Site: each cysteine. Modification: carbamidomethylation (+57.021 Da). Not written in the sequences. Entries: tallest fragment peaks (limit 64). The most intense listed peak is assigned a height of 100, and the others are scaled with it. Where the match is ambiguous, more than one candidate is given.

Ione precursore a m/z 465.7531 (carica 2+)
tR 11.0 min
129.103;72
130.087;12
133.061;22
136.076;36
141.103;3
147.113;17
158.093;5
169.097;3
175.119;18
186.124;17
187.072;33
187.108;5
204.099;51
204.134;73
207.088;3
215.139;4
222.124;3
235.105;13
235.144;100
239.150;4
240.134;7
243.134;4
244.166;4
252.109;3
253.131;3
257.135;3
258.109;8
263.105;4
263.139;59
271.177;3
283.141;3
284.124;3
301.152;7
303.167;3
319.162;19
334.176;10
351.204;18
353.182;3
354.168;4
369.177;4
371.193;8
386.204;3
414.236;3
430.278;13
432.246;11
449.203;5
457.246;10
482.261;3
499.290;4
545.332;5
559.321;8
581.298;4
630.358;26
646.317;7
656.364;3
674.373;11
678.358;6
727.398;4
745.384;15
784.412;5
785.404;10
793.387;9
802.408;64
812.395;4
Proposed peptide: KGDAEAALR (prob. 0.99)
Theoretical neutral mass: 929.4930 Da
Bond coverage: 6 of 8
Measured neutral mass: 929.492 Da
Assignments: 158.09 y1-NH3; 169.10 b2-NH3; 175.12 y1; 186.12 b2; 271.18 y2-NH3; 283.14 b3-H2O; 284.12 b3-NH3; 301.15 b3; 430.28 y4; 457.25 p-NH3++; 559.32 y5; 630.36 y6; 745.38 y7; 802.41 y8
Probably co-isolated: KQEIIDGK, 2+, precursor 465.77. Ions: 147.11 y1; 204.13 y2; 319.16 y3; 386.20 b3; 432.25 y4; 499.29 b4; 545.33 y5; 674.37 y6; 727.40 b6

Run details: The biological source of the sample is Moorella thermoacetica ATCC 39073. Experimental condition: strain: ATCC 39073. Digestion: trypsin. Acquired on Orbitrap Fusion Lumos with HCD.